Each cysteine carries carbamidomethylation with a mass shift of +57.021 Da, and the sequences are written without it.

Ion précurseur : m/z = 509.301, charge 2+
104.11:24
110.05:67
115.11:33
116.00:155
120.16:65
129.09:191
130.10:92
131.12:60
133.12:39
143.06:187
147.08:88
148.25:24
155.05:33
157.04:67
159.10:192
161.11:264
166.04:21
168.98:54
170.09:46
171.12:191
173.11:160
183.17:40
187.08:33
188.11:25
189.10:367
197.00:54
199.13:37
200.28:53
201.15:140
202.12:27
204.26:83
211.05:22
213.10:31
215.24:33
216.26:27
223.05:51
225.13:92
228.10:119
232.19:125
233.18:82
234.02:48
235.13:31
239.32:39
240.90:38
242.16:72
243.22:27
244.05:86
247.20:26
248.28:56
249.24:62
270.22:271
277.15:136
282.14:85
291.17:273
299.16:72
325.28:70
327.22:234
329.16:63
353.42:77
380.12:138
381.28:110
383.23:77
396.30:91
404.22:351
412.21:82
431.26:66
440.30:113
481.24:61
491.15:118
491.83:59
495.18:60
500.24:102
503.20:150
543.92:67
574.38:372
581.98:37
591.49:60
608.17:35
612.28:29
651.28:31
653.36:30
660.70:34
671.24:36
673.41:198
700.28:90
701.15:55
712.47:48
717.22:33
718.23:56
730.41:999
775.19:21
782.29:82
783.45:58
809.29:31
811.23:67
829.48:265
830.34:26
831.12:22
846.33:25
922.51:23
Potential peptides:
1. STVGVAVLSGK [confident, 99%]
Modifications: none | Formula: C44H80N12O15 | Calculated mass: 1016.5866 Da | Bond coverage: 9 of 10 | Neutral mass: 1016.587 Da | Stretches of unproven order: S1-T2
Annotation:
  730.41 y8+
  574.38 y6+
  189.10 b2+
  404.22 y4+
  291.17 y3+
  270.22 b3-H2O+
  829.48 y9+
  161.11 a2+
  327.22 b4-H2O+
  673.41 y7+
  171.12 b2-H2O+
  129.09 y1-H2O+
  503.20 y5+
  500.24 parent-H2O++
  147.08 y1+
  204.26 y2+
  712.47 y8-H2O+
  187.08 y2-NH3+
  830.34 y9+ isotope

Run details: Digestion enzyme: trypsin. Instrument for these spectra: Orbitrap Fusion Lumos. MS2 resolution: low (0.5 m/z tolerance).